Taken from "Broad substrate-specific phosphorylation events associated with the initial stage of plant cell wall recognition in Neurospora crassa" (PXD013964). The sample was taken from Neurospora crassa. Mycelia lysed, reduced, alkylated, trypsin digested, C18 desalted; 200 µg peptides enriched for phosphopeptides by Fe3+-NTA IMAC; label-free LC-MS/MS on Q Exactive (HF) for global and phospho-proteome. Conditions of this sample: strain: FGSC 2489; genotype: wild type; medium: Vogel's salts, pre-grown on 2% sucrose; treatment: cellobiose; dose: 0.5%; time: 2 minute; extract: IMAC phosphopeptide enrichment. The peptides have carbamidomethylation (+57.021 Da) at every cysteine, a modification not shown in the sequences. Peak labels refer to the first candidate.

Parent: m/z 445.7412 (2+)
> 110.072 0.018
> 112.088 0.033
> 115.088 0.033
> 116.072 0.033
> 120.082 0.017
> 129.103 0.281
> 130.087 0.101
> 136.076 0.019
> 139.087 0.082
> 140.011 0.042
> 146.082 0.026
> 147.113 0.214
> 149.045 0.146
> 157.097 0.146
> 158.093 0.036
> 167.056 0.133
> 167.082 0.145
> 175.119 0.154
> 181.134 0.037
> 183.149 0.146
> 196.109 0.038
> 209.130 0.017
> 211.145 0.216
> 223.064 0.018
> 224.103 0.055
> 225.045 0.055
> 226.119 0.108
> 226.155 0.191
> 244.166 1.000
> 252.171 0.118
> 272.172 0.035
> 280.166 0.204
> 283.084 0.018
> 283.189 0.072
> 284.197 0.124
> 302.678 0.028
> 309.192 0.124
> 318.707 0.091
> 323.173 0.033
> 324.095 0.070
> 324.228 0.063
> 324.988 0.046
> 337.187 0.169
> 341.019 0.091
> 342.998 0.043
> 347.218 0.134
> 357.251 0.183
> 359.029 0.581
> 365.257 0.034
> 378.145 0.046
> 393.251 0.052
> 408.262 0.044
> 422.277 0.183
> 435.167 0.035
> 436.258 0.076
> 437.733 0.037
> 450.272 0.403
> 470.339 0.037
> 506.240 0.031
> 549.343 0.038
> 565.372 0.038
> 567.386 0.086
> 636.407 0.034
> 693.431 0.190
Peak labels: 147.113 = y1 | 244.166 = y2 | 357.251 = y3 | 470.339 = y4 | 567.386 = y5 | 284.197 = y5 2+ | 157.097 = b2 | 324.095 = b3 | 130.087 = y1-NH3 | 226.155 = y2-H2O | 636.407 = y6-H3PO4 | 318.707 = y6-H3PO4 2+ | 693.431 = y7-H3PO4 | 347.218 = y7-H3PO4 2+ | 139.087 = b2-H2O | 226.119 = b3-H3PO4 | 323.173 = b4-H3PO4 | 436.258 = b5-H3PO4 | 549.343 = b6-H3PO4 | 129.103 = a2 | 183.149 = PI-CO internal | 211.145 = PI internal | 324.228 = PII internal | 378.145 = S[Phospho]PI internal | 435.167 = GS[Phospho]PI internal
Top candidate: VGS[Phospho]PIIPK
Chance of being right: 0.99
Precursor mass error: +0.5 ppm
Intensity explained: 52%
Order not shown by the fragments: V1-G2